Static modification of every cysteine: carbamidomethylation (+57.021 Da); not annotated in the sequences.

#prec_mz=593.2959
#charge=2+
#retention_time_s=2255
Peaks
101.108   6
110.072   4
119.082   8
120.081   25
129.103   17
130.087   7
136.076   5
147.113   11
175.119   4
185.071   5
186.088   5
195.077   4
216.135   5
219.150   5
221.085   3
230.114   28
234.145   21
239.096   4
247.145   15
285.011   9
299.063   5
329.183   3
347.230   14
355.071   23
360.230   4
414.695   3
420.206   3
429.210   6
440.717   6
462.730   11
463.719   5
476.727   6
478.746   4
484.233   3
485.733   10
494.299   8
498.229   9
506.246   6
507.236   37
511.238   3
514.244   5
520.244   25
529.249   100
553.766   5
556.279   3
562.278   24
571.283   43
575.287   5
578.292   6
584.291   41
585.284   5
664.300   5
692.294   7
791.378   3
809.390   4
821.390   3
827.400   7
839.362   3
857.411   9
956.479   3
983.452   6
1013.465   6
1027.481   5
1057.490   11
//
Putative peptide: TQVPEVFLSK with a calcium ion in place of two protons (+37.947 Da) (unlocalised) 0.90
From protein: Vitamin D-binding protein (Gc, P21614) | Taxon: Mus musculus | Measured neutral mass: 1184.577 Da
Assignments: Imm-K 101.108, Imm-F 120.081, y1-H2O 129.103, y1-NH3 130.087, y1 147.113, y2-H2O 216.135, b2 230.114, y2 234.145, b3 329.183, y3 347.230, internal-VFL 360.230, y7-H2O 2+ 420.206, y7 2+ 429.210, y8 2+ 478.746, y4 494.299, parent-H2O 2+ 584.291, a6 664.300, b6 692.294, b7 839.362, y7 857.411, y8 956.479

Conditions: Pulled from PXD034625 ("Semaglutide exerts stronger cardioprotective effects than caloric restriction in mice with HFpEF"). This one is from Mus musculus. Sample details: material: blood plasma. Proteins were digested with trypsin. The spectra were recorded with HCD fragmentation.